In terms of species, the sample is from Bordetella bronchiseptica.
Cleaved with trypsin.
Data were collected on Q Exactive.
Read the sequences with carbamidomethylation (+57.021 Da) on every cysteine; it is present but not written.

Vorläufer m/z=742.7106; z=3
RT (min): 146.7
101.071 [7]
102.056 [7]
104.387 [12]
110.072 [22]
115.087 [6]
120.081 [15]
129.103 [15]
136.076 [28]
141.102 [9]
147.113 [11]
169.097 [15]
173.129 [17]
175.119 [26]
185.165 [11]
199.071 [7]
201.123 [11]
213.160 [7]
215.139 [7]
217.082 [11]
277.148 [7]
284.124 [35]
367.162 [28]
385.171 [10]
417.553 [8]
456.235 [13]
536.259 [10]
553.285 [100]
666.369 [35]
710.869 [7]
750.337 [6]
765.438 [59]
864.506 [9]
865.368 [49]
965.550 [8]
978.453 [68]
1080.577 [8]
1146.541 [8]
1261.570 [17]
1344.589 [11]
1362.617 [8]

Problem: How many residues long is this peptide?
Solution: It contains 20 residues.

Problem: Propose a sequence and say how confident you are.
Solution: {"SLDRYDDLPADTVVLPSHGR": 0.99}

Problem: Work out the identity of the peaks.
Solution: 175.119 y1; 456.235 y4; 553.285 y5; 277.148 y5^2+; 666.369 y6; 765.438 y7; 864.506 y8; 965.550 y9; 1080.577 y10; 201.123 b2; 750.337 b6; 865.368 b7; 978.453 b8; 1146.541 b10; 1261.570 b11; 1362.617 b12; 536.259 y5-NH3; 367.162 b6-NH3^2+; 173.129 a2; 141.102 int. PA-CO; 169.097 int. PA; 185.165 int. VL-CO; 199.071 int. DT-H2O; 213.160 int. VL; 217.082 int. DT; 284.124 int. PAD; 385.171 int. PADT; 110.072 Imm-H; 136.076 Imm-Y

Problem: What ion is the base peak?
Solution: Identity of m/z 553.285: y5 - the last 5 residues (PSHGR), charge 1+.

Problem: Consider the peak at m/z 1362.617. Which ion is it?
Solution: Ion b12 is the peak at m/z 1362.617: the first 12 residues (SLDRYDDLPADT), charge 1+.

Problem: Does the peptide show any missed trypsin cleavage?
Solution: Yes, 1; the enzyme did not cut after R4.